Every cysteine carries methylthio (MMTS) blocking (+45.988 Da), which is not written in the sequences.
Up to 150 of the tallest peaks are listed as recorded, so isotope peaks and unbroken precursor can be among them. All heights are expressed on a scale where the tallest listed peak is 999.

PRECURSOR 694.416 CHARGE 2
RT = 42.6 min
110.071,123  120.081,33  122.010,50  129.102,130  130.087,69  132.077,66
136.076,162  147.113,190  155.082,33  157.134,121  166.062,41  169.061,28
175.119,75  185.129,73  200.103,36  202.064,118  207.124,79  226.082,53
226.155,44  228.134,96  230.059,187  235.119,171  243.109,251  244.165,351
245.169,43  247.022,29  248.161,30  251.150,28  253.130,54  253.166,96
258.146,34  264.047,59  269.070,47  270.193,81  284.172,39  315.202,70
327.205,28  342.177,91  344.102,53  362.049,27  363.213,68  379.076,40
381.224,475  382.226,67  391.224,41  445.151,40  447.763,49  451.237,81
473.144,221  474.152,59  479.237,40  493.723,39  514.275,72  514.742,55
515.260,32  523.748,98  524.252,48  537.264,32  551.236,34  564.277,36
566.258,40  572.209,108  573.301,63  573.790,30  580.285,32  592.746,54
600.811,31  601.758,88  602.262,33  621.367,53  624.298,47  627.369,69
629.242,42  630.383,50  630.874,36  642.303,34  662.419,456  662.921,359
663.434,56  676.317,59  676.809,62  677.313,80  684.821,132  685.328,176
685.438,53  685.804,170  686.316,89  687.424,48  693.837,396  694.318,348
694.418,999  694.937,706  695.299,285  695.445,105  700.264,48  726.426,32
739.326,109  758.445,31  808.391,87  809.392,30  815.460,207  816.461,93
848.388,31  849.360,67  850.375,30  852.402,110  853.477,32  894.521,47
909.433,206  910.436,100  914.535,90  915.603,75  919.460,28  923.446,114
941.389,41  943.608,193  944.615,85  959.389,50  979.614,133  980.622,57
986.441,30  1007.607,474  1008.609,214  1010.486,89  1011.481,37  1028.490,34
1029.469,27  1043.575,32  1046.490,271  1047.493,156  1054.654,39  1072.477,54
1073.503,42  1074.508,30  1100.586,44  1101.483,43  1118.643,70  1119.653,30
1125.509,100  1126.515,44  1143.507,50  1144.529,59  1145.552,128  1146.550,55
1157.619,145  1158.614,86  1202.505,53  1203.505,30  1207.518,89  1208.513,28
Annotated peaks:
* 147.113 = y1
* 284.172 = y2
* 381.224 = y3
* 1118.643 = y10
* 270.193 = b2
* 391.224 = b7^2
* 894.521 = b8
* 447.763 = b8^2
* 1007.607 = b9
* 621.367 = b11^2
* 129.102 = y1-18
* 130.087 = y1-17
* 363.213 = y3-18
* 253.166 = b2-17
* 943.608 = b9-64
* 979.614 = a9
* 662.419 = precursor-64^2
* 694.418 = precursor^2
* 110.071 = immonium H
* 382.226 = y3 iso1
* 662.921 = precursor-64^2 iso1
* 944.615 = b9-64 iso1
* 980.622 = a9 iso1
* 1008.609 = b9 iso1
* 1119.653 = y10 iso1
Candidates:
1. IRPVAPM(+15.99)LIPHK, probability 98%
Elemental formula: C64H110N18O14S
Theoretical neutral mass: 1386.8170 Da
Share of listed intensity explained: 30%
Bond coverage: 6 of 11
Neutral mass: 1386.817 Da

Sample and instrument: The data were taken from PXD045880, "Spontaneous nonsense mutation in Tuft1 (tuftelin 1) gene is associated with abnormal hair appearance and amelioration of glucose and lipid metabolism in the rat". The analysed material came from Rattus norvegicus. The proteins were cleaved with trypsin. Data were collected with HCD fragmentation on Orbitrap Exploris 480.